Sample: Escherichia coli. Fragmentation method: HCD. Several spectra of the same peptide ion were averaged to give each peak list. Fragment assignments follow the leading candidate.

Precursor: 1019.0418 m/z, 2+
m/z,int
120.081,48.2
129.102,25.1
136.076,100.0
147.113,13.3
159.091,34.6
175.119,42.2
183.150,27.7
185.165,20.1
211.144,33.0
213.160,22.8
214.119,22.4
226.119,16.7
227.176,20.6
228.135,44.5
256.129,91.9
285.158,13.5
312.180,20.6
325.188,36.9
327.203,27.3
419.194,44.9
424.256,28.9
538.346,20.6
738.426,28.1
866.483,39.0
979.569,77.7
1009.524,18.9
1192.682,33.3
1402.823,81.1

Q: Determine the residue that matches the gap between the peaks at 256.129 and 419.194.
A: The gap is 163.065, which matches tyrosine (Y), residue mass 163.063.

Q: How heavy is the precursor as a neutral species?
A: 2036.069 Da, the result of (m/z minus 1.00728) times 2.

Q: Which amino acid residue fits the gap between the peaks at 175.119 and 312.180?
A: A residue mass of 137.059, that of histidine (H), matches the observed gap of 137.061.

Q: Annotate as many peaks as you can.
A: y1 +R 175.119 | y2 +H 312.180 | y4 +LL 538.346 | y6 +AE 738.426 | y7 +Q 866.483 | y8 +L 979.569 | y10 +NV 1192.682 | y12 +PL 1402.823 | b2 +(+27.99)-NI 256.129 | b3 +Y 419.194 | a2 228.135 | internal PL-28 183.150 | internal VL-28 185.165 | internal PL 211.144 | internal VL 213.160 | internal NV 214.119 | internal LL 227.176 | internal PLN 325.188 | internal LNV 327.203 | internal PLNV 424.256 | imm(Y) 136.076

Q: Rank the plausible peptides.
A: (+27.99)-NIYTDPLNVLQAELLHR [0.98]

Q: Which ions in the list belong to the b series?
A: b2 and b3.

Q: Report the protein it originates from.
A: Phosphoenolpyruvate carboxylase (ppc, P00864), residues 833 to 849.